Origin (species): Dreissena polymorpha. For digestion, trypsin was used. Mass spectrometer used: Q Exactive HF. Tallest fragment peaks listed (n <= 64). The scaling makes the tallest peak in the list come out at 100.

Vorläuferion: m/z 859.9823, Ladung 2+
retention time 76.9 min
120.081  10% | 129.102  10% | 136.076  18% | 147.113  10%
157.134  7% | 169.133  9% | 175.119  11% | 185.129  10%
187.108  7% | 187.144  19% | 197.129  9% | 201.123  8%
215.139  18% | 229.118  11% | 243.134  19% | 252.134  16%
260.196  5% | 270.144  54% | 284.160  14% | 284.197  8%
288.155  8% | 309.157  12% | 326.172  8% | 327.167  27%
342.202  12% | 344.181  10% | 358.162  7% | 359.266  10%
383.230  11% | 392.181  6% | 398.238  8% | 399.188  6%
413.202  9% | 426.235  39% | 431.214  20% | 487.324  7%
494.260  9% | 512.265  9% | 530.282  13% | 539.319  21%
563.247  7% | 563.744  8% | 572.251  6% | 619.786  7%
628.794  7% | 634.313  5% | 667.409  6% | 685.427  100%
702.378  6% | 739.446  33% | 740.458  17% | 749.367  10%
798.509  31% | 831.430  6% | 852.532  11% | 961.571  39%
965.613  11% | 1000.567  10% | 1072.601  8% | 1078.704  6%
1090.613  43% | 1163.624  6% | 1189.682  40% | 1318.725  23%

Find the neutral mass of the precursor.
Applying (m/z − 1.00728) × 2 yields 1717.950 Da.

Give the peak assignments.
129.102: y1-18, 136.076: Y immonium, 147.113: y1, 187.108: b2, 187.144: int(TL-28), 197.129: int(TL-18), 201.123: int(EV-28), 215.139: int(TL), 229.118: int(EV), 243.134: int(LE), 260.196: y2, 270.144: b3-18, 288.155: b3, 309.157: int(PTQ-18), 326.172: int(TLE-18), 327.167: int(PTQ), 342.202: int(LEV), 344.181: int(TLE), 358.162: int(EVE), 359.266: y3, 383.230: b4-18, 392.181: int(VEY), 426.235: int(PTQV), 431.214: int(STLE), 487.324: y4, 530.282: b5, 539.319: int(PTQVI), 667.409: y6-18, 685.427: y6, 798.509: y7, 961.571: y8, 1072.601: y9-18, 1090.613: y9, 1189.682: y10, 1318.725: y11

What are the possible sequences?
VSTLEVEYLPTQVIK
Confidence: very high

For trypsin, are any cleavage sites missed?
Zero.

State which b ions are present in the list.
b2, b3 and b5.